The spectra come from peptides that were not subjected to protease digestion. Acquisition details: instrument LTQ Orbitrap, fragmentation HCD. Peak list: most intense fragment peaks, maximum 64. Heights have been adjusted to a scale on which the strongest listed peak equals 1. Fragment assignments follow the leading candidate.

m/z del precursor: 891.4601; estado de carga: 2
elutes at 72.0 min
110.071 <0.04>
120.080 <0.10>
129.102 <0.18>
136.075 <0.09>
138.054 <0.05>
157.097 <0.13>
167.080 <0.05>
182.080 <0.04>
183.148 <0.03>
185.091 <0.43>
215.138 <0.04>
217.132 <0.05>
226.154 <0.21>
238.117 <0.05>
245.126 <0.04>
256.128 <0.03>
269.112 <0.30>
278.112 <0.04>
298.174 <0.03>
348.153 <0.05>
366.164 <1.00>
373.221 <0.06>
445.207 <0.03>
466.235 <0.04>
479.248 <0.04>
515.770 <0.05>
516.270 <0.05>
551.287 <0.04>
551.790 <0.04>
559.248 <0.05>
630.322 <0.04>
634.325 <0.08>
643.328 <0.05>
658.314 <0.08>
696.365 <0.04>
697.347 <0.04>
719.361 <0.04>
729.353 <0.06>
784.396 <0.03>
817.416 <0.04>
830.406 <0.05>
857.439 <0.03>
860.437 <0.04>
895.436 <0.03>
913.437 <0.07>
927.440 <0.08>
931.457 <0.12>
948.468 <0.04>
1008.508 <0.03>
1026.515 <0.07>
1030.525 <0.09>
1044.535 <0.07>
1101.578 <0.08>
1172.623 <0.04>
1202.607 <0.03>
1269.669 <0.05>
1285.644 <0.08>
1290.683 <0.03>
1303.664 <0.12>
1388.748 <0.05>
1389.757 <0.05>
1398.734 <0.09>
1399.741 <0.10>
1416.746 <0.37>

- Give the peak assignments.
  {"y1": 182.080, "y2": 269.112, "y3": 366.164, "y4": 479.248, "b2": 245.126, "b3": 373.221, "b7": 817.416, "b8": 931.457, "b8++": 466.235, "b9": 1030.525, "b9++": 515.770, "b10": 1101.578, "b10++": 551.287, "b11": 1202.607, "b12": 1303.664, "b13": 1416.746, "y3-H2O": 348.153, "y9-NH3": 948.468, "b12-H2O": 1285.644, "b12-H2O++": 643.328, "b13-H2O": 1398.734, "a2": 217.132, "a13": 1388.748, "internal-PS-CO": 157.097, "internal-PS-H2O": 167.080, "internal-PS": 185.091, "internal-TL": 215.138, "internal-PK": 226.154, "internal-YN": 278.112, "internal-LPS": 298.174, "internal-PPSY": 445.207, "internal-PPSYN": 559.248, "internal-PPSYNV": 658.314, "Imm-F": 120.080, "Imm-Y": 136.075, "b9++ M+1": 516.270, "b10++ M+1": 551.790, "a13 M+1": 1389.757, "b13-H2O M+1": 1399.741}

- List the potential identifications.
    FPKPPSYNVATTLPSY	0.99

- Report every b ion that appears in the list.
  b2, b3, b7, b8, b9, b10, b11, b12 and b13.

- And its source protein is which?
  NEDD4 family-interacting protein 1 (NDFIP1, Q9BT67), residues 61 to 76.

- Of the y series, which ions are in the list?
  y1, y2, y3 and y4.

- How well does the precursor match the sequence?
  The error is +1.2 ppm, given a calculated m/z of 891.4591.